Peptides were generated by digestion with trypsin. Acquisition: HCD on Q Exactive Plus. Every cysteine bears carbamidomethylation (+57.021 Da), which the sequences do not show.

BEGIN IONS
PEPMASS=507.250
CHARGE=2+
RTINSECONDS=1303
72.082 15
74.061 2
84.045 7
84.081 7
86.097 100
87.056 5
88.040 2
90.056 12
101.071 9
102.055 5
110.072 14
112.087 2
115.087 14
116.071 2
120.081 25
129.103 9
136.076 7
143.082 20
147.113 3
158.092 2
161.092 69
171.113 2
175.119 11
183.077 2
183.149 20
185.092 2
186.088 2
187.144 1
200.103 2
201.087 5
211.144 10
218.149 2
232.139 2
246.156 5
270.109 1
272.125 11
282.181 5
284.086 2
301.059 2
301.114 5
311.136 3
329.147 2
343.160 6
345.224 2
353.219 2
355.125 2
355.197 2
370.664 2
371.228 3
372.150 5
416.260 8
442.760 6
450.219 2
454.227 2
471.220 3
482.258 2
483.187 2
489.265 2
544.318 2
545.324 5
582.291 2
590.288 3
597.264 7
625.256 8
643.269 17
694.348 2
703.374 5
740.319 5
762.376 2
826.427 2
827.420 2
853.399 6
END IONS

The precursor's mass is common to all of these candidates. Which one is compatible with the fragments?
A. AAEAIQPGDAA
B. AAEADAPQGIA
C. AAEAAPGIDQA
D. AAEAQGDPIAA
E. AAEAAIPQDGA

Option D. b and y ions with a match: 6 for A, 4 for B, 4 for C, 10 for D and 4 for E.

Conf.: confident, 99%
Fragment matches:
mz,ion
90.056,y1
161.092,y2
371.228,y4
143.082,b2
272.125,b3
343.160,b4
471.220,b5
643.269,b7
740.319,b8
853.399,b9
353.219,y4-H2O
625.256,b7-H2O
115.087,a2
158.092,QG-CO internal
183.077,AE-H2O internal
183.149,PI-CO internal
186.088,QG internal
200.103,AQ internal
201.087,AE internal
211.144,PI internal
270.109,GDP internal
282.181,PIA internal
301.114,QGD internal
311.136,EAQ-H2O internal
329.147,EAQ internal
372.150,AQGD internal
84.045,E-H2O immonium
86.097,L/I immonium
88.040,D immonium
101.071,Q immonium
102.055,E immonium